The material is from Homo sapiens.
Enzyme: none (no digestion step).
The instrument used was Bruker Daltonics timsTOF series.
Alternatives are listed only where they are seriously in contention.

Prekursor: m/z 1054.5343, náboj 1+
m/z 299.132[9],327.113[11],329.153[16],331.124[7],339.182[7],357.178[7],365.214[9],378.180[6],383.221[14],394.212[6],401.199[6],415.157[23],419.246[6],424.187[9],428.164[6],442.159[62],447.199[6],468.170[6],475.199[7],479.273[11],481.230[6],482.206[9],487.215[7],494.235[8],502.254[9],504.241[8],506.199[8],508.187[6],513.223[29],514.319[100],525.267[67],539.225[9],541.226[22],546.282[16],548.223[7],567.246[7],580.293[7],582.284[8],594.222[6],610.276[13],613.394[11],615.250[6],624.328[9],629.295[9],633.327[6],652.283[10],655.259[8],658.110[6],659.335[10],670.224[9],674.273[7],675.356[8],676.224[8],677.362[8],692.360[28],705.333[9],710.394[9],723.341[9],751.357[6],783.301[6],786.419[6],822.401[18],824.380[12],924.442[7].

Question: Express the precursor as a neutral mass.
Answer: The expression (m/z − 1.00728) × 1 evaluates to 1053.527 Da.

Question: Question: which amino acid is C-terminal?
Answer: Leucine or isoleucine, written L/I.

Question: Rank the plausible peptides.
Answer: YYDVPIATL - confident, 99%

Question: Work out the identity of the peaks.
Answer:
514.319  y5+
613.394  y6+
442.159  b3+
541.226  b4+
751.357  b6+
822.401  b7+
710.394  y7-H2O+
299.132  a2+
383.221  PIAT internal

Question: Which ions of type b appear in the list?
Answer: b3, b4, b6 and b7.

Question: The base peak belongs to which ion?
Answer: mz=514.319; ion=y5+; description=the last 5 residues (PIATL), charge 1+